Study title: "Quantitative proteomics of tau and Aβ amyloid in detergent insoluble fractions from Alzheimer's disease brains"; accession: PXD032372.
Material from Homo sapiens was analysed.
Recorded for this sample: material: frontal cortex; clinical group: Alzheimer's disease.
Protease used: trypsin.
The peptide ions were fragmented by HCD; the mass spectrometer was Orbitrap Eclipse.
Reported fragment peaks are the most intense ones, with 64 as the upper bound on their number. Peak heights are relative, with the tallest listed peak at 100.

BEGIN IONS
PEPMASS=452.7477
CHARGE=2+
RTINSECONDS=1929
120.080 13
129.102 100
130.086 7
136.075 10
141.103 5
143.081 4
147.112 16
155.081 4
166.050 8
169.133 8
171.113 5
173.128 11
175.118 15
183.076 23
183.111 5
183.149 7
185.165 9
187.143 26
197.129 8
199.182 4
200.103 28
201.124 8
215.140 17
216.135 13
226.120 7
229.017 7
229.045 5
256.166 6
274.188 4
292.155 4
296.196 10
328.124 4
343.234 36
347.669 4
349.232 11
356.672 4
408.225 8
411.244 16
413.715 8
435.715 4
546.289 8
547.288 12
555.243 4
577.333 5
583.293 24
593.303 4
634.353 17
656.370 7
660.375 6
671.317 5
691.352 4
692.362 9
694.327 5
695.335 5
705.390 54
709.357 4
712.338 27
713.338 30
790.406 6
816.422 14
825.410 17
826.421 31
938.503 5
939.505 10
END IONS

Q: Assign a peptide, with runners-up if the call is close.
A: AQAGSFPVK
Confidence: firm

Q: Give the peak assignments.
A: 129.102 (y1-H2O) | 705.390 (y7) | 343.234 (y3) | 200.103 (b2) | 183.076 (b2-NH3) | 634.353 (y6) | 147.112 (y1) | 816.422 (y8-NH3) | 120.080 (F immonium) | 408.225 (y8-H2O++) | 130.086 (y1-NH3) | 577.333 (y5)
Likely co-fragmented peptide: SKVTLLEGDHVR, charge 3, m/z 451.92; its peaks: 175.118 (y1) | 216.135 (b2) | 274.188 (y2) | 411.244 (y3) | 583.293 (y5) | 712.338 (y6) | 938.503 (y8)